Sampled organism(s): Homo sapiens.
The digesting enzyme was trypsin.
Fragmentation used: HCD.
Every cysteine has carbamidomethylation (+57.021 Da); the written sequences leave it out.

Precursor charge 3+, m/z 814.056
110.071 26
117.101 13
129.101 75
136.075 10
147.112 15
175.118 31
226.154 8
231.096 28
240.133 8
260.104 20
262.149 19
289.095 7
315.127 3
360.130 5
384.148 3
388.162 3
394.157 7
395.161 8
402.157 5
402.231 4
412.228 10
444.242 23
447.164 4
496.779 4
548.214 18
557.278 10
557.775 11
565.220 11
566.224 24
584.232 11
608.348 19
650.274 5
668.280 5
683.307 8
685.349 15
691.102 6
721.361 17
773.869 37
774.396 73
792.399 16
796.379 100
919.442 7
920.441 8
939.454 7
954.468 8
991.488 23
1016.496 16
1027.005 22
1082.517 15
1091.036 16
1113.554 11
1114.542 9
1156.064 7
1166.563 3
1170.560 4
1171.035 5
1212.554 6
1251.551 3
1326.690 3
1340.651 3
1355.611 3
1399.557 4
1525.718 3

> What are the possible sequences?
VCQASQLQGQKEESCVPVHQK [99%]

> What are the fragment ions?
147.112 y1, 412.228 y3, 608.348 y5, 954.468 y8, 1212.554 y10, 1340.651 y11, 1525.718 y13, 991.488 y17++, 1027.005 y18++, 1091.036 y19++, 1171.035 y20++, 260.104 b2, 388.162 b3, 129.101 y1-H2O, 939.454 y16-NH3++, 360.130 int(CQA), 447.164 int(CQAS), 110.071 immonium H